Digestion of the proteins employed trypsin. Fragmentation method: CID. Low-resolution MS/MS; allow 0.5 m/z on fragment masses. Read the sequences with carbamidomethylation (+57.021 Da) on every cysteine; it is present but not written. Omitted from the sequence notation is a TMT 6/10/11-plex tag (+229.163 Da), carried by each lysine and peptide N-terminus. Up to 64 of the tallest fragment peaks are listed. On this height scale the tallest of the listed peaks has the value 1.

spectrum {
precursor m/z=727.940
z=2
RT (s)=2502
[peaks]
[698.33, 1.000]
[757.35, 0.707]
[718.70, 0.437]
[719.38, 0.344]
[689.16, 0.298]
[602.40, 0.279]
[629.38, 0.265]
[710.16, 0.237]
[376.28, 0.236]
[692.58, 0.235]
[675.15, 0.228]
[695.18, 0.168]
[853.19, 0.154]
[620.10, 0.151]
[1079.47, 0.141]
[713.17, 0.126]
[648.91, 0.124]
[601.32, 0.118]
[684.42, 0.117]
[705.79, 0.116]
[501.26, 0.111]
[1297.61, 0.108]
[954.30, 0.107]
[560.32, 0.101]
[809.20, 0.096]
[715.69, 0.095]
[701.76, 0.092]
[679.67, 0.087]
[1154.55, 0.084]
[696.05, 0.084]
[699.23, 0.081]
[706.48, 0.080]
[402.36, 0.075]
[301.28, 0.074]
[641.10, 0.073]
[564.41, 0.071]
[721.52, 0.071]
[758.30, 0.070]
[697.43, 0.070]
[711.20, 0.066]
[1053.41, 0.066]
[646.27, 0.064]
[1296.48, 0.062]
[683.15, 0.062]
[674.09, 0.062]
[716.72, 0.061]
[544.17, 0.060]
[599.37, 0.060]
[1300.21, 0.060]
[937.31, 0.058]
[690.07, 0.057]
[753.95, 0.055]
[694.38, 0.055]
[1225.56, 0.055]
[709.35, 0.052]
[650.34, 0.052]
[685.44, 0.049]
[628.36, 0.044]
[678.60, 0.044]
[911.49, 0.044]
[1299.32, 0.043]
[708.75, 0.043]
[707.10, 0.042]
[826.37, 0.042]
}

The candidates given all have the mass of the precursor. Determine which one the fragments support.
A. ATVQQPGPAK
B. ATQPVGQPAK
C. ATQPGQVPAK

A, which is ATVQQPGPAK.

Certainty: very strong, 99%
Fragment assignments:
376.28 y1
544.17 y3
601.32 y4
698.33 y5
954.30 y7
1053.41 y8
1154.55 y9
301.28 b1
402.36 b2
501.26 b3
629.38 b4
757.35 b5
911.49 b7
1079.47 b9
718.70 p-H2O++
699.23 y5 M+1
758.30 b5 M+1